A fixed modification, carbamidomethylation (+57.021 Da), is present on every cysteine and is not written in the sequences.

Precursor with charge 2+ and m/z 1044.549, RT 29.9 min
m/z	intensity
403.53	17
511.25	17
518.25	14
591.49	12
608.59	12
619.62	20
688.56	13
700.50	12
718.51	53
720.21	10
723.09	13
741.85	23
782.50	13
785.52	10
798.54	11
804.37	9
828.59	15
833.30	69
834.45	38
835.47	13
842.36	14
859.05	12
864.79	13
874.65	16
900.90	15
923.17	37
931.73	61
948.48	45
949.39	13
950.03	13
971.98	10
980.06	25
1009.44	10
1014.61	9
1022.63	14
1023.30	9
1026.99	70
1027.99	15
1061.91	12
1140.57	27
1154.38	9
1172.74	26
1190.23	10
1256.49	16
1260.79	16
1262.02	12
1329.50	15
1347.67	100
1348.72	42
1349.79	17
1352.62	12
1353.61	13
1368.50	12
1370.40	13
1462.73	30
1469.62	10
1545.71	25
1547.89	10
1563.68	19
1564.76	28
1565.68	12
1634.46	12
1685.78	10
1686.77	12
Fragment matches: y3+ (403.53), y4+ (518.25), y5+ (619.62), y6+ (718.51), y7+ (833.30), y8+ (948.48), y11+ (1260.79), y12+ (1347.67), y13+ (1462.73), y14+ (1563.68), y14++ (782.50), y16++ (874.65), y17++ (931.73), b8+ (828.59), b11+ (1140.57), b14+ (1469.62), b16+ (1685.78), y6-H2O+ (700.50), y14-H2O+ (1545.71), b6-H2O+ (608.59), b10-H2O+ (1009.44), b13-H2O+ (1352.62), y7+ M+1 (834.45), y8+ M+1 (949.39), y12+ M+1 (1348.72), b16+ M+1 (1686.77)
Proposed peptides: {"LINIATDSAQLDDVTDKQK": 0.99}
Calculated monoisotopic mass: 2087.0746 Da; Explained intensity: 54%; Protein match: Lipophosphoglycan biosynthetic protein, putative (Tb03.28C22.1060, Q57W94); Residues: 544-562; Taxon: Trypanosoma brucei

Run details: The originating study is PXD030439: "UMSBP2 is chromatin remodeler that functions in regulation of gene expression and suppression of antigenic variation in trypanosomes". Taxonomy: Trypanosoma brucei. The sample: material: cell lysate; treatment: affinity pull-down with TbUMSBP2 bait; extract: high-salt eluate, SDS-PAGE gel band, tryptic digest. The protein sample was treated with trypsin for digestion. The mass spectrometer used was LTQ Orbitrap, with CID as the fragmentation method. Fragment m/z values are accurate only to about 0.5.